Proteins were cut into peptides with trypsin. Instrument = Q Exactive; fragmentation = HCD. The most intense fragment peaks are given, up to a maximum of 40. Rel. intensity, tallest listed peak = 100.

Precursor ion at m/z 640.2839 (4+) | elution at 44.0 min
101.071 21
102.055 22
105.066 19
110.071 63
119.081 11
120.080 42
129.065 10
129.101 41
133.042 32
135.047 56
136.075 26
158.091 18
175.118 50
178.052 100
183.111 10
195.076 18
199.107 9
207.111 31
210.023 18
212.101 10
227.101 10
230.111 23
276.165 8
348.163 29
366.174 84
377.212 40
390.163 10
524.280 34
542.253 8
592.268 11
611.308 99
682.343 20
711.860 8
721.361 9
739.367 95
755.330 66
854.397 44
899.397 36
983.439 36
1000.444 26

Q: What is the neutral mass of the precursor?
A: Subtract 1.00728 from the m/z and multiply the result by 4: 2557.106 Da.

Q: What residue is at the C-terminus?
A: Arginine (R).

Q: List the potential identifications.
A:
1. DIHPEYVETQVSC[+57.0215]TC[+57.0215]GASFTTR (high, 99%)

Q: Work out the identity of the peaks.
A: 101.071 [imm Q], 102.055 [imm E], 110.071 [imm H], 120.080 [imm F], 129.065 [internal-GA], 133.042 [imm C(cam)], 136.075 [imm Y], 158.091 [y1-NH3], 175.118 [y1], 199.107 [internal-PE-CO], 212.101 [internal-TQ-H2O], 227.101 [internal-PE], 230.111 [internal-TQ], 276.165 [y2], 348.163 [b3-H2O], 366.174 [b3], 377.212 [y3], 390.163 [internal-PEY], 524.280 [y4], 592.268 [b5], 611.308 [y5], 682.343 [y6], 721.361 [y7-H2O], 739.367 [y7], 755.330 [b6], 854.397 [b7], 899.397 [y8], 983.439 [b8], 1000.444 [y9]

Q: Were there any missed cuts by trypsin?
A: Missed sites: 0.

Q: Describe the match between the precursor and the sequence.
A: Error in ppm: -5.8 (calculated m/z 640.2876).

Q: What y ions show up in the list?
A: y1, y2, y3, y4, y5, y6, y7, y8 and y9.